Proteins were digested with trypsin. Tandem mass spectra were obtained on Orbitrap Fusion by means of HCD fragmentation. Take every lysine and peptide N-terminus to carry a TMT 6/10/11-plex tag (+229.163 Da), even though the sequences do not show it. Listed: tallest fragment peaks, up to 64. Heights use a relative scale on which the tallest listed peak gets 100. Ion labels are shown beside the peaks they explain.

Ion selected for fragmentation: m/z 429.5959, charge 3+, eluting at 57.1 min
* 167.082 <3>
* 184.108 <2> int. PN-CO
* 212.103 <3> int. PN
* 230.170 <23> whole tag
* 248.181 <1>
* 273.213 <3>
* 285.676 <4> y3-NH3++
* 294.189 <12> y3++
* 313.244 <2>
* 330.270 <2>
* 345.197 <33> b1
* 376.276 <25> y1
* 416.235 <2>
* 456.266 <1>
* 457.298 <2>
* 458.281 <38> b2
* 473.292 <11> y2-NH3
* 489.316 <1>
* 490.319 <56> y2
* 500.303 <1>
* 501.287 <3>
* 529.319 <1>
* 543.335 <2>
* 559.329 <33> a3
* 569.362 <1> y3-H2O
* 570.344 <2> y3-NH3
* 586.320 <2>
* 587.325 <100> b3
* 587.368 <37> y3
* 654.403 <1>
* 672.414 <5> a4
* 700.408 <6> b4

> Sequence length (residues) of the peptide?
The peptide has 7 residues.

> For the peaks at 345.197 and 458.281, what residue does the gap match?
With a residue mass of 113.084, leucine or isoleucine (L/I) matches the gap of 113.084.

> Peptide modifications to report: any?
Nope.

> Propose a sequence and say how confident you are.
DLEIPNK
Match probability: 98%

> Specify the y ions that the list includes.
y1, y2 and y3.

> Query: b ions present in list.
b1, b2, b3 and b4.

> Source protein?
Bent, isoform F (bt, D1YSG0), residues 1160 to 1166 (not unique: other genes encoding it, 1).